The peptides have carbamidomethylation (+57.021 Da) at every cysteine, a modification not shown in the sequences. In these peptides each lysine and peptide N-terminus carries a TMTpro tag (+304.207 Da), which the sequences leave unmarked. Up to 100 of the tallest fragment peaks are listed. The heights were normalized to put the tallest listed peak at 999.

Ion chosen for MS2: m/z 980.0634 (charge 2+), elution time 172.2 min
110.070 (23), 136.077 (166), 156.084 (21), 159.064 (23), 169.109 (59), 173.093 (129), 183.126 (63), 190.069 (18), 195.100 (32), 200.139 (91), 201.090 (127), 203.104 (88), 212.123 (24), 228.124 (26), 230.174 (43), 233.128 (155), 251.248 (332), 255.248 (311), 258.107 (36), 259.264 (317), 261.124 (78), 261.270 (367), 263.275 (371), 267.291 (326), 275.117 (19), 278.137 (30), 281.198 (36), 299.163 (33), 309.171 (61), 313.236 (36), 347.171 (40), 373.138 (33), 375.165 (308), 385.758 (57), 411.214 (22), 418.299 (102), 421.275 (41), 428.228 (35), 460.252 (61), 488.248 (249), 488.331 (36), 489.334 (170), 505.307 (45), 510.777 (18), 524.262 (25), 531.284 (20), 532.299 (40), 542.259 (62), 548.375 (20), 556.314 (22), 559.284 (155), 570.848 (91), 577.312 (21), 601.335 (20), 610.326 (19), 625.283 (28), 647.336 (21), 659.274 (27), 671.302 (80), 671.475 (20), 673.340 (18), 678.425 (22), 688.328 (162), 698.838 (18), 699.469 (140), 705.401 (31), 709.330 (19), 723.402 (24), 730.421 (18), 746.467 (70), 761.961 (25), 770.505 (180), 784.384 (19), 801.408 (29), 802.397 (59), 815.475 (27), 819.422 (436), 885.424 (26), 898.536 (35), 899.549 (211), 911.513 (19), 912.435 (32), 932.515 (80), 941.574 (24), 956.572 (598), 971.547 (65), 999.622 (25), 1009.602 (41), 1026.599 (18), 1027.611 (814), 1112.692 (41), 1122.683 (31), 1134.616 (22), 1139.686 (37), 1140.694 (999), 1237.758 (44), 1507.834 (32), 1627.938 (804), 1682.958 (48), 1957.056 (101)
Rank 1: IAPLAEGALPYNLAEL - very high, 99%
Modified residues: only the fixed ones; Molecular formula: C85[13C]7H148N18[15N]2O26; Matched intensity: 57%; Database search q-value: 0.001; Observed mass: 1958.112 Da; Cleavage: one end was not made by the enzyme
Identified fragments:
ion	m/z
Y immonium	136.077
int PY-CO	233.128
int AEG	258.107
int PY	261.124
int PYN	375.165
b1	418.299
int LPYN	488.248
b2	489.334
int PYNLA	559.284
a4	671.475
int PYNLAE	688.328
b4	699.469
b5	770.505
y7-H2O	801.408
y7-NH3	802.397
y7	819.422
b6	899.549
y8	932.515
b7	956.572
parent-NH3^2	971.547
b8-H2O	1009.602
b8	1027.611
a9	1112.692
b9-H2O	1122.683
b9	1140.694
b10	1237.758
b13	1627.938

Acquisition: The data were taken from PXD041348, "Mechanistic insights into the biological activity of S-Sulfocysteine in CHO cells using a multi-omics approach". This one is from Cricetulus griseus. Recorded for this sample: run type: fraction series; strain: CHO-K1 GS; material: cells; extract: tryptic peptides, high pH reversed-phase fraction; fraction: fraction 3. Enzyme: trypsin. Which instrument? timsTOF Pro.